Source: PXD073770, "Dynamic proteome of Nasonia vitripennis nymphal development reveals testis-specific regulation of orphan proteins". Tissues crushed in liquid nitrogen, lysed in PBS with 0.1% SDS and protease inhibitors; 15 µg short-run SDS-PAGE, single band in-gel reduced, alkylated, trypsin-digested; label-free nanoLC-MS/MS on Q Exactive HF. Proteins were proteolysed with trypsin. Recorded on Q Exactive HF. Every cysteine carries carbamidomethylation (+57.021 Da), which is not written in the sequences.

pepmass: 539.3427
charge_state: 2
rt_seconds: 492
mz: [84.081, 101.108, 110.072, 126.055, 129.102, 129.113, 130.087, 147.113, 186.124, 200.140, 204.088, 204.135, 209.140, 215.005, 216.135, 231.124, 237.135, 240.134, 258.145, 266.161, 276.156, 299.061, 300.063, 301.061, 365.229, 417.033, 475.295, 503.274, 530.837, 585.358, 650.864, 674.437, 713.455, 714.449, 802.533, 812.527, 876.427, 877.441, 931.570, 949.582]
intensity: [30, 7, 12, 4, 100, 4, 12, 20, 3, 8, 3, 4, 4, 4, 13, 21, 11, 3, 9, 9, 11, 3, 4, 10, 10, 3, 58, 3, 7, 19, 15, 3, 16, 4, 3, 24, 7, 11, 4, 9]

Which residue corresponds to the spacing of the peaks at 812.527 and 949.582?
Spacing 137.055 -> histidine (H), residue mass 137.059.

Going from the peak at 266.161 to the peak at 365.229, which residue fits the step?
They sit 99.068 apart, and that matches valine (V) (residue mass 99.068).

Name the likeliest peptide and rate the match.
#1 KHVKPLVEK | confident, 99%

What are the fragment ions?
129.102 y1-H2O; 475.295 y8^2; 84.081 immonium K-NH3; 812.527 y7; 147.113 y1; 585.358 y5; 713.455 y6; 110.072 immonium H; 130.087 y1-NH3; 276.156 y2; 237.135 int(HV); 365.229 b3; 266.161 b2; 949.582 y8; 258.145 y2-H2O; 101.108 a1; 209.140 int(HV-CO); 931.570 b8; 802.533 b7

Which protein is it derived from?
Trifunctional purine biosynthetic protein adenosine-3 (A0A7M7G3M4), residues 794 to 802.

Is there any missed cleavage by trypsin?
1 skipped, after K1.

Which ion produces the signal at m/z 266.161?
Peak m/z 266.161 -> b2: the first 2 residues (KH), charge 1+.